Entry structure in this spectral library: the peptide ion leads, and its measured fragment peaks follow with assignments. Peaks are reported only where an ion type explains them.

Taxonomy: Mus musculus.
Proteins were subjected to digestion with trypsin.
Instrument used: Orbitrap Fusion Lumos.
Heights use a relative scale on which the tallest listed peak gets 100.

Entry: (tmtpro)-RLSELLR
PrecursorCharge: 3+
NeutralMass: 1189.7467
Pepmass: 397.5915
MZ: [102.055, 112.087, 158.093, 175.120, 217.084, 231.163, 271.178, 288.205, 330.167, 395.743, 401.289, 452.284, 512.323, 530.332, 557.375, 599.349, 617.364, 644.408, 730.448, 790.482]
rel: [10.3, 20.5, 24.4, 100.0, 6.5, 11.1, 18.4, 13.2, 8.4, 40.1, 30.6, 13.8, 5.5, 16.3, 5.7, 7.1, 56.9, 4.9, 58.0, 6.4]
annotation: ["immonium E", "immonium R-NH3", "y1-NH3", "y1", "int SE", "b1++", "y2-NH3", "y2", "int LSE", "b4++", "y3", "b5++", "y4-H2O", "y4", "b2-NH3", "y5-H2O", "y5", "b3-NH3", "y6", "b4"]
Probability correct: 99%

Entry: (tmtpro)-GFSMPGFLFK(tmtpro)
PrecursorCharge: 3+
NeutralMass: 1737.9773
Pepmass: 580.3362
MZ: [104.053, 120.081, 155.082, 302.151, 305.215, 362.238, 451.322, 481.309, 509.307, 568.341, 578.327, 596.339, 598.391, 699.384, 709.372, 711.473, 727.379, 824.430, 858.541, 881.452, 915.567, 1000.532, 1028.532]
rel: [16.8, 100.0, 32.9, 14.0, 10.5, 9.4, 46.2, 6.0, 15.8, 7.7, 16.2, 53.7, 59.8, 20.1, 11.3, 14.6, 59.0, 2.1, 1.9, 34.1, 3.3, 5.7, 5.7]
annotation: ["immonium M", "immonium F", "int PG", "int PGF", "cleaved tag", "b1", "y1", "a2", "b2", "a3", "b3-H2O", "b3", "y2", "a4", "b4-H2O", "y3", "b4", "b5", "y4", "b6", "y5", "a7", "b7"]
Probability correct: 99%

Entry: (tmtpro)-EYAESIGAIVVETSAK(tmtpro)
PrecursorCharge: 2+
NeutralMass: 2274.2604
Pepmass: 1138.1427
MZ: [136.077, 201.125, 242.150, 305.217, 341.219, 406.264, 434.260, 451.324, 522.362, 569.331, 597.323, 609.394, 640.362, 668.359, 710.434, 797.404, 839.488, 866.427, 884.430, 938.550, 969.521, 979.516, 997.523, 1037.609, 1054.540, 1125.578, 1238.672, 1278.772]
rel: [14.1, 11.7, 8.7, 38.9, 15.9, 31.3, 94.1, 85.2, 44.7, 12.6, 54.4, 45.0, 14.1, 48.8, 44.6, 100.0, 35.9, 25.1, 86.1, 30.3, 12.4, 24.2, 38.6, 24.2, 49.4, 63.0, 38.6, 11.8]
annotation: ["immonium Y", "int SI", "int IGA", "cleaved tag", "int GAIV", "a1", "b1", "y1", "y2", "a2", "b2", "y3", "a3", "b3", "y4", "b4", "y5", "b5-H2O", "b5", "y6", "a6", "b6-H2O", "b6", "y7", "b7", "b8", "b9", "y10"]
Probability correct: 99%

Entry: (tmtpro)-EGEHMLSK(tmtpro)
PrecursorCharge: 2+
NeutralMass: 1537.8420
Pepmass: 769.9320
MZ: [110.072, 269.108, 305.215, 406.262, 434.260, 451.319, 455.171, 491.281, 538.356, 592.325, 620.324, 651.438, 729.391, 757.383, 782.476, 888.424, 919.537, 973.518, 1001.506, 1070.527, 1088.551, 1105.595]
rel: [18.5, 5.4, 22.2, 9.7, 34.1, 24.8, 10.4, 9.2, 49.9, 21.5, 61.7, 51.5, 34.8, 100.0, 38.7, 74.7, 28.8, 12.9, 38.1, 10.8, 14.1, 22.8]
annotation: ["immonium H", "int HM", "cleaved tag", "a1", "b1", "y1", "int GEHM", "b2", "y2", "a3", "b3", "y3", "a4", "b4", "y4", "b5", "y5", "a6", "b6", "b7-H2O", "b7", "y7"]
Probability correct: 99%

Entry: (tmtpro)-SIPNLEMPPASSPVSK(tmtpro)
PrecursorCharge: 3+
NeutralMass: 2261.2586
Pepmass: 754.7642
MZ: [104.053, 305.215, 392.248, 451.325, 477.338, 505.331, 538.351, 716.431, 734.474, 829.515, 958.557]
rel: [2.2, 23.4, 8.1, 100.0, 2.7, 14.6, 2.7, 11.9, 9.0, 4.7, 8.4]
annotation: ["immonium M", "cleaved tag", "b1", "y1", "a2", "b2", "y2", "b4", "y4", "b5", "b6"]
Probability correct: 99%

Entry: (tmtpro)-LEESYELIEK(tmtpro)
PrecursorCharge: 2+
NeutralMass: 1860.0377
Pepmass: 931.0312
MZ: [305.217, 418.303, 451.325, 580.360, 676.382, 763.427, 1055.521, 1168.622]
rel: [37.9, 59.2, 57.2, 43.7, 46.1, 42.9, 100.0, 54.0]
annotation: ["cleaved tag", "b1", "y1", "y2", "b3", "b4", "b6", "b7"]
Probability correct: 99%